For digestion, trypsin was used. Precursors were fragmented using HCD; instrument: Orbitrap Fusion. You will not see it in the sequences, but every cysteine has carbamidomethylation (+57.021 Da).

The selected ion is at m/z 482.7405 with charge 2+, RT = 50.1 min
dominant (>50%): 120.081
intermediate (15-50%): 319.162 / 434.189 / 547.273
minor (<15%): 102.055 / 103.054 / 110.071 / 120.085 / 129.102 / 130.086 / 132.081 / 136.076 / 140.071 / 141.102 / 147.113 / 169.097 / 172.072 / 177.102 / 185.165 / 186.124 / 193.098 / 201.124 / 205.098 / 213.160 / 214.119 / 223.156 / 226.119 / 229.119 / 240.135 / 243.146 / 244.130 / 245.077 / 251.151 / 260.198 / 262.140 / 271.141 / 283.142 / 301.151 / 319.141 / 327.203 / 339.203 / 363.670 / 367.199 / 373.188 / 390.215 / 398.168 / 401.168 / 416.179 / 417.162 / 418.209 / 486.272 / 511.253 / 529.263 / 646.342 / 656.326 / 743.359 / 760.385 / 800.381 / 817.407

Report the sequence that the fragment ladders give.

Precursor m/z 482.7405, charge 2+, neutral mass 963.466 Da.

y series, read from the C-terminus, beginning at water plus a proton (19.018):
y1 147.113: +128.095 = K
y2 262.140: +115.027 = D
y3 319.162: +57.022 = G
y4 434.189: +115.027 = D
y5 547.273: +113.084 = L/I
y6 646.342: +99.069 = V
y7 760.385: +114.043 = N
y8 817.407: +57.022 = G
Gap from the last y ion to MH+: 147.07 = F

b ions read from the N-terminal end; the starting point is a proton (1.007):
b2 205.098: +204.091 = tentatively F + G, order unknown
b3 319.141: +114.043 = N
b4 418.209: +99.068 = V

Answer: the peptide is FGNVIDGDK, with calculated mass 963.466 Da. These steps cannot tell L from I.

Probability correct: 0.99
Explained peaks: [(147.113, "y1"), (262.140, "y2"), (319.162, "y3"), (434.189, "y4"), (547.273, "y5"), (646.342, "y6"), (760.385, "y7"), (817.407, "y8"), (205.098, "b2"), (319.141, "b3"), (418.209, "b4"), (129.102, "y1-18"), (130.086, "y1-17"), (244.130, "y2-18"), (301.151, "y3-18"), (416.179, "y4-18"), (417.162, "y4-17"), (529.263, "y5-18"), (743.359, "y7-17"), (800.381, "y8-17"), (177.102, "a2"), (390.215, "a4"), (172.072, "internal GN"), (185.165, "internal VI-28"), (186.124, "internal NV-28"), (201.124, "internal ID-28"), (213.160, "internal VI"), (214.119, "internal NV"), (229.119, "internal ID"), (271.141, "internal GNV"), (327.203, "internal NVI"), (401.168, "internal IDGD"), (120.081, "imm(F)")]